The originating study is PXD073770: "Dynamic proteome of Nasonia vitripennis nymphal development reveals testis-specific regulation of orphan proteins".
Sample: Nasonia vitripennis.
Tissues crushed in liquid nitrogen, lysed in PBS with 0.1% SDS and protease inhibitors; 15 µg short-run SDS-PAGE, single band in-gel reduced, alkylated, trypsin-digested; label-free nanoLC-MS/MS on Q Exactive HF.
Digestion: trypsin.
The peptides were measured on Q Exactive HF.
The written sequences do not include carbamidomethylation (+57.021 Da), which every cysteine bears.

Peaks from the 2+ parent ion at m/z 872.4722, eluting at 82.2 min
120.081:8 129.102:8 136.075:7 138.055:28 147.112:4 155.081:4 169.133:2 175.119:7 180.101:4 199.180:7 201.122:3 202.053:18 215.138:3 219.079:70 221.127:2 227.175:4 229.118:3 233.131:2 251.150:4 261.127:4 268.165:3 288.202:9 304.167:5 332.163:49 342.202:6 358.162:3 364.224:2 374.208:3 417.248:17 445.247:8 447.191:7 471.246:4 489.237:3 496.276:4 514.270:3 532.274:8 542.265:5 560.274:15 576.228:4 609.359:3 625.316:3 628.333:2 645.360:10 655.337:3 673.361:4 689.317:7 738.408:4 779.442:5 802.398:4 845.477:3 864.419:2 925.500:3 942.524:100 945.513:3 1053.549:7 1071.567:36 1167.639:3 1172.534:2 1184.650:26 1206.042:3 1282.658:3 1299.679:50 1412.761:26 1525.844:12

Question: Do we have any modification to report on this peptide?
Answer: Yes, this peptide carries oxidation on M2.

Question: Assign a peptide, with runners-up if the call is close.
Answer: {"AM(ox)IIDLEPTVIDEIR": "probable, 90%"}

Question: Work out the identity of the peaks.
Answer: b2-CH4SO 155.08, y1 175.12, internal II-CO 199.18, internal TV 201.12, b2 219.08, internal II 227.18, internal ID 229.12, internal M(ox)I-CO 233.13, internal M(ox)I 261.13, b3-CH4SO 268.17, y2 288.20, a3 304.17, b3 332.16, internal IID 342.20, internal DLE 358.16, internal M(ox)II 374.21, y3 417.25, b4 445.25, internal IDLE 471.25, internal M(ox)IID 489.24, b5-CH4SO 496.28, y4 532.27, b5-H2O 542.27, b5 560.27, b6-CH4SO 609.36, y5-NH3 628.33, y5 645.36, b6 673.36, b7 802.40, y7 845.48, y8-NH3 925.50, y8 942.52, y9-H2O 1053.55, y9 1071.57, y10 1184.65, y11-NH3 1282.66, y11 1299.68, y12 1412.76, y13 1525.84

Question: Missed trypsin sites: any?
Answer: Missed sites: 0.